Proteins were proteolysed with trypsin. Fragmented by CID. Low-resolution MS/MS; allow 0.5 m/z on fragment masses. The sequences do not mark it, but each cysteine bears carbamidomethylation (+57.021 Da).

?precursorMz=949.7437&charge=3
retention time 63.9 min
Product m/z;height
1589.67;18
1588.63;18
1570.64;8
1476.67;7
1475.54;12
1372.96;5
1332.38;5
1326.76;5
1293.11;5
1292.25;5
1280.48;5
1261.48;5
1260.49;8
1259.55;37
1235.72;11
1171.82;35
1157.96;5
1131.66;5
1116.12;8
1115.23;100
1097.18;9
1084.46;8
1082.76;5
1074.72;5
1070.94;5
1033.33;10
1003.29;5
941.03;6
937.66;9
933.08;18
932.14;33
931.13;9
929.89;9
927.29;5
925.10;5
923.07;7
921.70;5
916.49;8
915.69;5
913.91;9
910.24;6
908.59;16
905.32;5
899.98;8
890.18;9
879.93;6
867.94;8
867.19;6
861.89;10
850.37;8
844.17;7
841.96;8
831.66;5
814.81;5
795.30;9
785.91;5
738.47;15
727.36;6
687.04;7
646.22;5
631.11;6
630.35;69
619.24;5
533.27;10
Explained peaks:
| m/z | ion |
|---|---|
| 533.27 | y5 |
| 646.22 | y6 |
| 905.32 | y8 |
| 1033.33 | y10 |
| 1259.55 | y12 |
| 630.35 | y12++ |
| 1131.66 | y22++ |
| 1475.54 | b16 |
| 738.47 | b16++ |
| 1588.63 | b17 |
| 795.30 | b17++ |
| 727.36 | y7-H2O |
| 1570.64 | b17-H2O |
| 785.91 | b17-H2O++ |
| 1260.49 | y12 isotope |
| 1476.67 | b16 isotope |
| 1589.67 | b17 isotope |
Sequence: SLAATAADGDDDEGDALPEGACVLDGADR
Confidence: highly likely
Calculated monoisotopic mass: 2846.2148 Da
Precursor mass error: -2.0 ppm
Matched intensity: 34%
Measured neutral mass: 2846.209 Da